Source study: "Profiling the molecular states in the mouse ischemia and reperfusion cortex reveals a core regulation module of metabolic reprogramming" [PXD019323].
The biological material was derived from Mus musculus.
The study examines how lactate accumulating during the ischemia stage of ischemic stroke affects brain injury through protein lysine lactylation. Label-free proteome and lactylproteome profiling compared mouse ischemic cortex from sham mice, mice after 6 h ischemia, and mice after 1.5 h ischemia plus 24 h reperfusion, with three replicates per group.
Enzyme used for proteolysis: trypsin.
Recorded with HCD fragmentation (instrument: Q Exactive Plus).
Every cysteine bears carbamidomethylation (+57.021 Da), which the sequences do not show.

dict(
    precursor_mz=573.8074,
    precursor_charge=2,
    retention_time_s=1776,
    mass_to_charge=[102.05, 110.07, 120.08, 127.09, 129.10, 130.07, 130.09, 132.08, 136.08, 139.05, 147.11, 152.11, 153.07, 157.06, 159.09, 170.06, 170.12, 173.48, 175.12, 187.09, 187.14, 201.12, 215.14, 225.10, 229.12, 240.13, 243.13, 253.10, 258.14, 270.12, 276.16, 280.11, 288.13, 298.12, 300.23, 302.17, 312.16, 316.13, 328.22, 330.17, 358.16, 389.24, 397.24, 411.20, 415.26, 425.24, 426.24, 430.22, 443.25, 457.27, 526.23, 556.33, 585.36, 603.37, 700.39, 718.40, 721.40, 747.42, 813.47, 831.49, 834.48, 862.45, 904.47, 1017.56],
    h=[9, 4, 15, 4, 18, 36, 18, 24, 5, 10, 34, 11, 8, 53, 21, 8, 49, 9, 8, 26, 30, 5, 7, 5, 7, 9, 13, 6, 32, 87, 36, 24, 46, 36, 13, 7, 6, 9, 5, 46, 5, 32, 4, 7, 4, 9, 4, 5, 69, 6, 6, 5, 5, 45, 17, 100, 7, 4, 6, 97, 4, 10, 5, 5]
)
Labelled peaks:
m/z 102.05: a1
m/z 129.10: y1-H2O
m/z 130.09: y1-NH3
m/z 147.11: y1
m/z 159.09: immonium W
m/z 201.12: internal-LD-CO
m/z 215.14: internal-IE-CO
m/z 229.12: internal-LD
m/z 243.13: internal-IE
m/z 258.14: y2-H2O
m/z 276.16: y2
m/z 288.13: a2
m/z 298.12: b2-H2O
m/z 300.23: internal-K[+86.0368]I-CO
m/z 302.17: internal-DK[+86.0368]-CO
m/z 316.13: b2
m/z 328.22: internal-K[+86.0368]I
m/z 330.17: internal-DK[+86.0368]
m/z 389.24: y3
m/z 411.20: b3-H2O
m/z 443.25: internal-LDK[+86.0368]
m/z 457.27: internal-K[+86.0368]IE
m/z 526.23: b4-H2O
m/z 556.33: internal-LDK[+86.0368]I
m/z 585.36: y4-H2O
m/z 603.37: y4
m/z 700.39: y5-H2O
m/z 718.40: y5
m/z 813.47: y6-H2O
m/z 831.49: y6
m/z 1017.56: y7
Putative peptide: EWLDK[+86.0368]IEK
Estimated confidence: 90%
Elemental formula: C53H83N11O17 | Monoisotopic mass: 1145.5968 Da | Error: +3.0 ppm | Share of listed intensity explained: 60% | Backbone bonds with an ion: 7 of 7 | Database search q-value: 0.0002 | Protein's organism: Mus musculus | Observed mass: 1145.600 Da | Stretches of unproven order: none